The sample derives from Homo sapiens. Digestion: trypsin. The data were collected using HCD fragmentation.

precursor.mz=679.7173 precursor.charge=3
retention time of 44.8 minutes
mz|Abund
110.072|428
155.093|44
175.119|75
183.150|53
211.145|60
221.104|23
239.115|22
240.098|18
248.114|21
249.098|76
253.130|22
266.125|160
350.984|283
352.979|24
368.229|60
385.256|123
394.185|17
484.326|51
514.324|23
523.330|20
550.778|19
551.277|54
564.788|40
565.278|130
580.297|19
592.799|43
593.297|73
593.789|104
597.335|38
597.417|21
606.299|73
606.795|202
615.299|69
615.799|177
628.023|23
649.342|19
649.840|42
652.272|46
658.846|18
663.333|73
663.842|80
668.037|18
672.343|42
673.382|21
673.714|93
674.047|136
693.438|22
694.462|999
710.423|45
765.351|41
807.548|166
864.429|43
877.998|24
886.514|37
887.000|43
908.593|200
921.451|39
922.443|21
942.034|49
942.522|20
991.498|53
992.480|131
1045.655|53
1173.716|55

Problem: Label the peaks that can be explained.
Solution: y1 +R (175.119), y3 +PL (385.256), y4 +V (484.326), y5 +L (597.417), y6 +P (694.462), y7 +I (807.548), y8 +T (908.593), y9 +H (1045.655), y9^2 (523.330), y11 +GA (1173.716), y13^2 +LV (693.438), y16^2 +QQ[Deamidated]E (886.514), b2 +HQ (266.125), b3 +Q (394.185), b5 +Q[Deamidated]E (652.272), b6 +L (765.351), b7 +V (864.429), b8 +G (921.451), b9 +A (992.480), b10^2 +H (565.278), b11^2 +T (615.799), b12^2 +I (672.343), y3-17 (368.229), y9-18^2 (514.324), y16-17^2 (877.998), y17-17^2 (942.034), b2-18 (248.114), b2-17 (249.098), b11-18^2 (606.795), b12-18^2 (663.333), p-18^3 (673.714), p-17^3 (674.047), internal IP-28 (183.150), internal IP (211.145), internal HT-18 (221.104), internal HT (239.115), imm(H) (110.072)

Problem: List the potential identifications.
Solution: HQQQ[Deamidated]ELVGAHTIPLVPLR (90%) / HQQ[Deamidated]QELVGAHTIPLVPLR (10%)

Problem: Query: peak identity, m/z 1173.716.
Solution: m/z 1173.716 corresponds to y11, i.e. the last 11 residues (GAHTIPLVPLR), charge 1+.

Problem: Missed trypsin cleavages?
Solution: Missed sites: 0.

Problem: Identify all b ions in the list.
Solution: b2, b3, b5, b6, b7, b8, b9, b10, b11 and b12.